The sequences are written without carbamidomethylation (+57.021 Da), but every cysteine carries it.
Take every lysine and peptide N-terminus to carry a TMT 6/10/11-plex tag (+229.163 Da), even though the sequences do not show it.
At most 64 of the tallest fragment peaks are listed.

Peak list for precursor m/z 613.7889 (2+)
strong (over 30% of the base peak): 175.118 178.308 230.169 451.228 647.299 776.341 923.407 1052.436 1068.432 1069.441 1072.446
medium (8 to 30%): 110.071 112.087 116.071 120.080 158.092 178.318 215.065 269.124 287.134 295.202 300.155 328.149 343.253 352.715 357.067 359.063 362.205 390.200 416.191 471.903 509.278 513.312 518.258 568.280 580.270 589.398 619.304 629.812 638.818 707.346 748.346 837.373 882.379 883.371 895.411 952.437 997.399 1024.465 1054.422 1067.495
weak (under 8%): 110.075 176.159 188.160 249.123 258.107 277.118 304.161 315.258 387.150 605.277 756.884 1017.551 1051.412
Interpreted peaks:
175.118: y(1)+
304.161: y(2)+
451.228: y(3)+
580.270: y(4)+
837.373: y(6)+
390.200: b(1)+
518.258: b(2)+
647.299: b(3)+
776.341: b(4)+
923.407: b(5)+
158.092: y(1)-NH3+
287.134: y(2)-NH3+
362.205: a(1)+
619.304: a(3)+
748.346: a(4)+
895.411: a(5)+
605.277: prec-NH3++
387.150: int. QEE
112.087: immonium R-NH3
120.080: immonium F
230.169: cleaved tag
Proposed sequence: CQEEFER
Estimated confidence: confident, 99%
Modified residues: only the fixed ones
Elemental formula: C48[13C]4H80N13[15N]O18S
Cleavages seen: 6 of 6
Stretches of unproven order: none

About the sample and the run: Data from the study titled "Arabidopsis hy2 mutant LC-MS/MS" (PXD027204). Biological source: Arabidopsis thaliana. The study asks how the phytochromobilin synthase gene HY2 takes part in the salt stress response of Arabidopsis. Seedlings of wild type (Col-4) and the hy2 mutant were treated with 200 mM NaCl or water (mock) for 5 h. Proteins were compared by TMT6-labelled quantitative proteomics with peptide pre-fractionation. Digestion of the proteins employed trypsin. Fragmentation: HCD; instrument: Orbitrap Fusion Lumos.